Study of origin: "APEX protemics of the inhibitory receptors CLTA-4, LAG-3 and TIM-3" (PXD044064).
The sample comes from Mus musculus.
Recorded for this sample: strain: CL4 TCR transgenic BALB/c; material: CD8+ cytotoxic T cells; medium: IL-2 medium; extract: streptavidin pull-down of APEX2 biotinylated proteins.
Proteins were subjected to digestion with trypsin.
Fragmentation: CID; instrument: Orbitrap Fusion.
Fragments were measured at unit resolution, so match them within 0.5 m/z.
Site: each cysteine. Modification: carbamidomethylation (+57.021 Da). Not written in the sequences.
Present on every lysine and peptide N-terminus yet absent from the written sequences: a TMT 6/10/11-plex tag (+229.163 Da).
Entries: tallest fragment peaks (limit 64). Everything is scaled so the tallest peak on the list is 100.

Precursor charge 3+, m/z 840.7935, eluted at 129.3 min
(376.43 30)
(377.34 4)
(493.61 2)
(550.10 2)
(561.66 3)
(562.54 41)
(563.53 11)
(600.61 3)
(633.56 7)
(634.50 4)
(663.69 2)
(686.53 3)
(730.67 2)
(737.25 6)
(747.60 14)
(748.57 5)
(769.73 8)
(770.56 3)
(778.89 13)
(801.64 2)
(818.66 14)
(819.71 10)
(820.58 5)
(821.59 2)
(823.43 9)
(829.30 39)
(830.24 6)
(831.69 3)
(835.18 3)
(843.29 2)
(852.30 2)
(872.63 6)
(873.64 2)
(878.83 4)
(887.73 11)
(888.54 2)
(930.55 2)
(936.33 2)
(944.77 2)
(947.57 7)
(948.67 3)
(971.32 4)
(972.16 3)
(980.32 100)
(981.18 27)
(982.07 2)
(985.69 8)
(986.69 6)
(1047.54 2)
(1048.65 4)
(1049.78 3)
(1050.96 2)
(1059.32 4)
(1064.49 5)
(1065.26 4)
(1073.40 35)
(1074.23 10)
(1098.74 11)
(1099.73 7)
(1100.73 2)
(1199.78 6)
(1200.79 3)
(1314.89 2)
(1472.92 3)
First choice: INTQWLLTS[Formyl]GTTEANAWK
Reliability: uncertain
Alternatives: INTQWLLTSGT[Formyl]TEANAWK [outside chance]
Localization is not certain.
Protein match: Streptavidin (P22629); Residues: 128-145; Species: Streptomyces avidinii; Measured neutral mass: 2519.359 Da
Peaks accounted for, assuming the first: y1 (376.43); y2 (562.54); y3 (633.56); y4 (747.60); y5 (818.66); y6 (947.57); y7 (1048.65); b5 (872.63); b6 (985.69); b7 (1098.74); b8 (1199.78); b9 (1314.89); b11 (1472.92); b11^2 (737.25); b14^2 (887.73); b16^2 (980.32); b17^2 (1073.40); b12-H2O^2 (778.89); b16-H2O^2 (971.32); y1 13C (377.34); y2 13C (563.53); y3 13C (634.50); y4 13C (748.57); b5 13C (873.64); y6 13C (948.67); b6 13C (986.69); y7 13C (1049.78); b7 13C (1099.73); b8 13C (1200.79)